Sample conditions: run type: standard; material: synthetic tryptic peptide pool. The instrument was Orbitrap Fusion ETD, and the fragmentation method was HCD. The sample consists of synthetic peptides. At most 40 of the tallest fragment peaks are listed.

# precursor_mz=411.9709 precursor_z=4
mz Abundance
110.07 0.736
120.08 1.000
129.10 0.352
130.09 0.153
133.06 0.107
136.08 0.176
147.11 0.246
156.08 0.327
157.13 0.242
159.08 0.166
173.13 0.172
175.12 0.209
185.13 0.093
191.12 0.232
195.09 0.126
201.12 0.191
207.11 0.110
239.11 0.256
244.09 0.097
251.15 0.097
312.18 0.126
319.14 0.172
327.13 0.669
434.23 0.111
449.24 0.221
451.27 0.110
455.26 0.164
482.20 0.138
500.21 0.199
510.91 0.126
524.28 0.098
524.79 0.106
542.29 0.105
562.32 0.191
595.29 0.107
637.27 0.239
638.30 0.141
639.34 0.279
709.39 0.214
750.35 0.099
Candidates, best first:
1. KAFSQSSSLFLHHR 99%
Modified residues: none
Theoretical neutral mass: 1643.8532 Da
Mass error: +0.8 ppm
Intensity explained: 34%
Bond coverage: 6 of 13
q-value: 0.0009
Observed mass: 1643.854 Da
Order taken from the database: K1-S7, S8-L9
Annotation: 110.07 [imm(H)], 120.08 [imm(F)], 175.12 [y1], 312.18 [y2], 449.24 [y3], 455.26 [y7^2], 542.29 [b10^2], 562.32 [y4], 709.39 [y5]